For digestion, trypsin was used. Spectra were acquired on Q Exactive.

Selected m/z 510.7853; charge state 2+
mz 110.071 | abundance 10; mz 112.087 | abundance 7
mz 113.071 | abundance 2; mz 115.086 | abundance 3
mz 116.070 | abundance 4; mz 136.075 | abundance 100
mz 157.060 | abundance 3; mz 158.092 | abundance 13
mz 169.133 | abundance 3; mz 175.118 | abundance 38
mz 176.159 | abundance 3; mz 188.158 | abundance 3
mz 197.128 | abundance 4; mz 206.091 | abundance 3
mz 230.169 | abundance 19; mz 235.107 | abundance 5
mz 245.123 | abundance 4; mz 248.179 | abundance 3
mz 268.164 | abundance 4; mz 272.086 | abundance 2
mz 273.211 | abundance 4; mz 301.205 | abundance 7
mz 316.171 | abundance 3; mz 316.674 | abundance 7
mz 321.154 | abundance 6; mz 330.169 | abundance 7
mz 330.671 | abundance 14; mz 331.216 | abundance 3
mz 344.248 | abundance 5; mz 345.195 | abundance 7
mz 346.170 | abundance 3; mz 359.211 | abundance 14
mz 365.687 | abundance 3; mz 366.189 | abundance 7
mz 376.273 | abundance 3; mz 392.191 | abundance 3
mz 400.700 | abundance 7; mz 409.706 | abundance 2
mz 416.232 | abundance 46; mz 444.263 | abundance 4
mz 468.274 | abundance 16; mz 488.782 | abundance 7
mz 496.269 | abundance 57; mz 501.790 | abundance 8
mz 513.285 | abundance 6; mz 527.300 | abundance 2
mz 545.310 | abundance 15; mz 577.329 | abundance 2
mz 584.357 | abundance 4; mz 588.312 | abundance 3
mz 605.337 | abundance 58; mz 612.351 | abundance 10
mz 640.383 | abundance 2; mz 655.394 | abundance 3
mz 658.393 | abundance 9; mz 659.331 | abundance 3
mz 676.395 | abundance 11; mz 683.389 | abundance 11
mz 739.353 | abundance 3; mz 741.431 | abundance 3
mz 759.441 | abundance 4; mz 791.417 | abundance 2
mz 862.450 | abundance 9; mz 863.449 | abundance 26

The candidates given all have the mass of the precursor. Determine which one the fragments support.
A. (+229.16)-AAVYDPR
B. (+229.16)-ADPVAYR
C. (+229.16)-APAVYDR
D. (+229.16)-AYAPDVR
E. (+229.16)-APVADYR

B

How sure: 0.98
Fragment matches: 175.118 (y1); 605.337 (y5); 301.205 (b1); 416.232 (b2); 513.285 (b3); 612.351 (b4); 683.389 (b5); 158.092 (y1-NH3); 321.154 (y2-NH3); 392.191 (y3-NH3); 588.312 (y5-NH3); 273.211 (a1); 584.357 (a4); 655.394 (a5); 169.133 (PV-CO internal); 197.128 (PV internal); 235.107 (AY internal); 268.164 (PVA internal); 112.087 (imm. R-NH3); 136.075 (imm. Y); 230.169 (tag ion)